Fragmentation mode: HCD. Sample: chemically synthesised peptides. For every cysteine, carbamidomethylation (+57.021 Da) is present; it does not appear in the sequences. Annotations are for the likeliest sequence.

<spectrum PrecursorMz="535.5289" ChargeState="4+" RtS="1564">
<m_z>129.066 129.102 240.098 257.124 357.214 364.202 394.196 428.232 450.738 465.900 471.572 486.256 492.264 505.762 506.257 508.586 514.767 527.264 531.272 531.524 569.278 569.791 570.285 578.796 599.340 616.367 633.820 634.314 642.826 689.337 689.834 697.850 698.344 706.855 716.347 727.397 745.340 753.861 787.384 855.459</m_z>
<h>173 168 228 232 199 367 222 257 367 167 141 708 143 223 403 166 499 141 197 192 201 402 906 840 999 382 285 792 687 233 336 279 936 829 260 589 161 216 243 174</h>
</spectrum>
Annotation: 257.12 internal-QQ, 357.21 b3, 364.20 b6 2+, 394.20 y6 2+, 428.23 b7 2+, 450.74 y7 2+, 471.57 y11 3+, 486.26 b4, 492.26 b8 2+, 505.76 y8-H2O 2+, 506.26 y8-NH3 2+, 514.77 y8 2+, 531.27 prec-NH3 4+, 531.52 prec-NH3 4+ isotope, 569.28 y4, 569.79 y9-H2O 2+, 570.29 y9-NH3 2+, 578.80 y9 2+, 599.34 b5, 633.82 y10-H2O 2+, 634.31 y10-NH3 2+, 642.83 y10 2+, 697.85 y11-H2O 2+, 706.86 y11 2+, 716.35 y5, 727.40 b6, 787.38 y6, 855.46 b7
Peptide call: KVEELQQQQQLAFQEHR - secure
Modifications: none | Elemental formula: C92H147N29O30 | Explained intensity: 78% | Cleavages seen: 11 of 16 | Precursor neutral mass: 2138.086 Da | Stretches of unproven order: K1-E3, Q14-R17